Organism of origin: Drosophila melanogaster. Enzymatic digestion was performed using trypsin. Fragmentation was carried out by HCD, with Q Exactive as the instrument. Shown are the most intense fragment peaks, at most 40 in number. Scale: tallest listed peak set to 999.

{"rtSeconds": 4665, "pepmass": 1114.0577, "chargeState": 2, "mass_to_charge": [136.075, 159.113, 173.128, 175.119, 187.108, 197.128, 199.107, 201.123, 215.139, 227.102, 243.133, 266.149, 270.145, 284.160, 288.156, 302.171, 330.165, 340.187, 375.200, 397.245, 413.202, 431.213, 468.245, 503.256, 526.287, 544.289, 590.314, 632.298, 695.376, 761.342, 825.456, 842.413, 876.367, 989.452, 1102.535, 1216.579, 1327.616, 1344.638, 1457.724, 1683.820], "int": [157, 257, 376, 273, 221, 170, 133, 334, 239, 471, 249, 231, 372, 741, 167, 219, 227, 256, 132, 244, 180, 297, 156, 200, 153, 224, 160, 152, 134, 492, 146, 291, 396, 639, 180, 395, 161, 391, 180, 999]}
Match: LTSLEPEIQNILDEEQAER
Confidence in the match: very strong
Could also be: n/a
Modified residues: none
Formula: C94H155N25O37
Calculated monoisotopic mass: 2226.1016 Da
Precursor mass error: -0.3 ppm
Matched intensity: 81%
Protein match: RNA helicase (Rs1, Q7JQN4)
Fragment matches:
internal SL-28: 173.13
y1: 175.12
b2-18: 197.13
internal EP-28: 199.11
internal SL: 201.12
b2: 215.14
internal EP: 227.10
internal LE: 243.13
b3-18: 284.16
b3: 302.17
internal SLE: 330.17
internal LEP: 340.19
y3: 375.20
b4-18: 397.25
internal TSLE: 431.21
internal PEIQ: 468.25
y4: 503.26
b5-18: 526.29
y5: 632.30
internal PEIQNI: 695.38
y6: 761.34
y14^2: 842.41
y7: 876.37
y8: 989.45
y9: 1102.54
y10: 1216.58
y11-17: 1327.62
y11: 1344.64
y12: 1457.72
y14: 1683.82